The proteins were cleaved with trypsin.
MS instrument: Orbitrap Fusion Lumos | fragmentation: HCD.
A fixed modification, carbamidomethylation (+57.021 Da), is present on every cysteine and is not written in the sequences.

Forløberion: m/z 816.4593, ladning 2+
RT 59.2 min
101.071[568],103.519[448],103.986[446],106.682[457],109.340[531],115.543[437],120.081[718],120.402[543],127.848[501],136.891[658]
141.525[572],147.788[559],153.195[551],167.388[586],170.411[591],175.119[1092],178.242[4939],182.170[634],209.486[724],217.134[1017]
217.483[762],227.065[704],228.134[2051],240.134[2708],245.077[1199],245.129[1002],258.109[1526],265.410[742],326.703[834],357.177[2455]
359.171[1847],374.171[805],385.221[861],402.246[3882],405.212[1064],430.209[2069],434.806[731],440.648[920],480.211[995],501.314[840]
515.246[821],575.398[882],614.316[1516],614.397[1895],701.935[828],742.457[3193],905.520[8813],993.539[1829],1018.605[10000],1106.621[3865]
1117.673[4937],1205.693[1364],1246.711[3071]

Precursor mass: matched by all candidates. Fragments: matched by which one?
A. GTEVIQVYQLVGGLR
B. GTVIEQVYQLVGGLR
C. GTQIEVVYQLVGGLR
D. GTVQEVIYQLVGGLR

Pick D, GTVQEVIYQLVGGLR. Compare the matched b and y ions: 6 for A, 6 for B, 6 for C and 11 for D.

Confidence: near certain
Annotation:
y1	175.12
y4	402.25
y5	501.31
y6	614.40
y7	742.46
y8	905.52
y9	1018.61
y10	1117.67
y11	1246.71
b5	515.25
b6	614.32
y4-NH3	385.22
b3-H2O	240.13
internal VQ	228.13
internal QE	258.11
internal VQE	357.18
internal IYQ	405.21
immonium Q	101.07